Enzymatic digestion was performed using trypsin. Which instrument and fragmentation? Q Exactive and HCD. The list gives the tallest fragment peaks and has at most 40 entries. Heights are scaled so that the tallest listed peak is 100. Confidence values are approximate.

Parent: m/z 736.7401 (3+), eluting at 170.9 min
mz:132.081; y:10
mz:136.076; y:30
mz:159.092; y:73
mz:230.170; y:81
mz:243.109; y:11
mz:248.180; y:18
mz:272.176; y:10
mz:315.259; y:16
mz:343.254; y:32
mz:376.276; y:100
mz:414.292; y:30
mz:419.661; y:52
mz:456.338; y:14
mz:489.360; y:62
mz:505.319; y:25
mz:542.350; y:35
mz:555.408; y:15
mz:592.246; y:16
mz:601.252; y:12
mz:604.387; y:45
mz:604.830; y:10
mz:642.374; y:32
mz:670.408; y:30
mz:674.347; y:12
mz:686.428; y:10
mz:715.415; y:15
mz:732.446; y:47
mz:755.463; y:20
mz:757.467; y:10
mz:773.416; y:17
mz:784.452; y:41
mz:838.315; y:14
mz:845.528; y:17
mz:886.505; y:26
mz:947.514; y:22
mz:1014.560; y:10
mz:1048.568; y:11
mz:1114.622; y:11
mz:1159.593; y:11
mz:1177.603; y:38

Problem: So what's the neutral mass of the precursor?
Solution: Mass (neutral) 2207.198 Da, computed as (m/z − 1.00728) × 3.

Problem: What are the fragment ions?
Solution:
mz,ion
376.276,y1 +K[+229.1629]
489.360,y2 +L
604.387,y3 +D
732.446,y4 +Q
845.528,y5 +L
343.254,b1 +[+229.1629]-L
414.292,b2 +A
542.350,b3 +Q
670.408,b4 +Q
784.452,b5 +N
947.514,b6 +Y
1048.568,b7 +T
1177.603,b8 +E
715.415,y4-NH3
1159.593,b8-H2O
315.259,a1
243.109,int(QN)
136.076,immonium Y
159.092,immonium W
230.170,whole tag

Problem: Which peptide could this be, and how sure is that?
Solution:
  [+229.1629]-LAQQNYTEWLQDLK[+229.1629], 0.99

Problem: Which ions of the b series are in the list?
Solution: b1, b2, b3, b4, b5, b6, b7 and b8.

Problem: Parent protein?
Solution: Ribosome-binding protein 1 (RRBP1, Q9P2E9), residues 1077 to 1090.

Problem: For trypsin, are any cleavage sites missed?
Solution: Zero missed sites.